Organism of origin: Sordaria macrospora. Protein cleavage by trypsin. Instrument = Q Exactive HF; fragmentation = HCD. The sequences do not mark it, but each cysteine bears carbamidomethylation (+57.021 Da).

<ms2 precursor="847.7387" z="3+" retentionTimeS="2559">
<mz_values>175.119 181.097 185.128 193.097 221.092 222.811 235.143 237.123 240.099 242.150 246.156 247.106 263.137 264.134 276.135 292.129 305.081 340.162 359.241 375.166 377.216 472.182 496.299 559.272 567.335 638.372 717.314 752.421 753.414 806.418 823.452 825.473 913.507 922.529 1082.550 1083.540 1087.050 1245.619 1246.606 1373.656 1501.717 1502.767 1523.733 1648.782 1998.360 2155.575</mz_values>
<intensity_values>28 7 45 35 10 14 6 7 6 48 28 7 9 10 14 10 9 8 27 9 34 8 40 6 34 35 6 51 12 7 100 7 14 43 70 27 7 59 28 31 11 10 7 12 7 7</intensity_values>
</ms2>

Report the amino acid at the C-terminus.
R = arginine.

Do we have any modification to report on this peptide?
No, there is none to report.

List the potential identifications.
LAGYTNDGTFQQYCVANAAHLAR
Chance of being right: 0.99

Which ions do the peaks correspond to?
175.119: y1; 246.156: y2; 359.241: y3; 496.299: y4; 567.335: y5; 638.372: y6; 752.421: y7; 823.452: y8; 922.529: y9; 1082.550: y10; 1245.619: y11; 1373.656: y12; 1501.717: y13; 1648.782: y14; 185.128: b2; 242.150: b3; 806.418: y8-NH3; 717.314: b7-H2O; 193.097: int(GY-CO); 221.092: int(GY); 264.134: int(QY-CO); 276.135: int(FQ); 292.129: int(QY)

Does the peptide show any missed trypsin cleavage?
No missed cleavages.

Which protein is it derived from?
alcohol dehydrogenase (SMACR_05994, A0A8S8ZUQ5), residues 120 to 142.

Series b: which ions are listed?
b2 and b3.